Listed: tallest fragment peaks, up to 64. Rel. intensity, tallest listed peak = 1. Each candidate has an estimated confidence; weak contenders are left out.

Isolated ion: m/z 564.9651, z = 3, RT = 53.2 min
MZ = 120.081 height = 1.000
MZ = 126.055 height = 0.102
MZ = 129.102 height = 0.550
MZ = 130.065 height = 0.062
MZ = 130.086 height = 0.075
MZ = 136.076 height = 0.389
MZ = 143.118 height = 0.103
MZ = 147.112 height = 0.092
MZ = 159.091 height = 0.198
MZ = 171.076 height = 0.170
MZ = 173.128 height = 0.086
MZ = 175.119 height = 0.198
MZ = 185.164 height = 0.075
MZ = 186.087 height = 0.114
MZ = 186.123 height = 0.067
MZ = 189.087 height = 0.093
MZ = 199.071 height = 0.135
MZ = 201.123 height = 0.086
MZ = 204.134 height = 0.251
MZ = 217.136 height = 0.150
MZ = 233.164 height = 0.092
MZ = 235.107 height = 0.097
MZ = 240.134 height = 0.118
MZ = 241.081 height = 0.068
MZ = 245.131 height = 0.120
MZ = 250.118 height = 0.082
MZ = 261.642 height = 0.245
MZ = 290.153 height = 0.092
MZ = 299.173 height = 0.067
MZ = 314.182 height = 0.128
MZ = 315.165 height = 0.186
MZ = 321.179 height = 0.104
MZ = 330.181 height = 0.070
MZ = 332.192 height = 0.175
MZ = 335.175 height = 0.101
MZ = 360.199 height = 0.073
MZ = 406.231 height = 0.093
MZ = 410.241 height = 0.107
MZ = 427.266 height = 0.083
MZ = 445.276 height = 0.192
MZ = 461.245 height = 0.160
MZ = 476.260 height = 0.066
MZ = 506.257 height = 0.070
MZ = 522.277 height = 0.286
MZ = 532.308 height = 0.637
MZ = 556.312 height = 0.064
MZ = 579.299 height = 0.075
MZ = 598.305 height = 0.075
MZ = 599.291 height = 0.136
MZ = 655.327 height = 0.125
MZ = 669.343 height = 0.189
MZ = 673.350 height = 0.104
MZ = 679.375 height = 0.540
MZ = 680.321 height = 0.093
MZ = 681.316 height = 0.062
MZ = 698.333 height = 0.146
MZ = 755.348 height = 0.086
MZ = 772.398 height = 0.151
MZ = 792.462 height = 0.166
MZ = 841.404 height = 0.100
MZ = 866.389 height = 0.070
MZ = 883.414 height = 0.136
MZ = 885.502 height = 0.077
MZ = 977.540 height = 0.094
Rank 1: ESEEKIGQLFSLQGK - almost certain
Modifications: none | Molecular formula: C74H121N19O26 | Calculated mass: 1691.8730 Da | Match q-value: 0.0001 | Measured neutral mass: 1691.873 Da | Order not fixed by the main ion series: E1-I6, G7-Q8
Ion assignments:
* 120.081 = imm F
* 129.102 = y1-H2O
* 130.086 = y1-NH3
* 147.112 = y1
* 173.128 = int. SL-CO
* 186.087 = int. GQ
* 186.123 = y2-H2O
* 189.087 = a2
* 199.071 = b2-H2O
* 201.123 = int. SL
* 204.134 = y2
* 235.107 = int. FS
* 299.173 = int. IGQ
* 314.182 = y3-H2O
* 315.165 = y3-NH3
* 332.192 = y3
* 427.266 = y4-H2O
* 445.276 = y4
* 532.308 = y5
* 679.375 = y6
* 698.333 = b6-H2O
* 755.348 = b7-H2O
* 792.462 = y7
* 883.414 = b8-H2O
* 977.540 = y9

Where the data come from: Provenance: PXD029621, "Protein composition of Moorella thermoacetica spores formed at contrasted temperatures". Taxonomy: Moorella thermoacetica ATCC 39073. enzyme=trypsin. Acquisition details: instrument Exactive Plus, fragmentation HCD.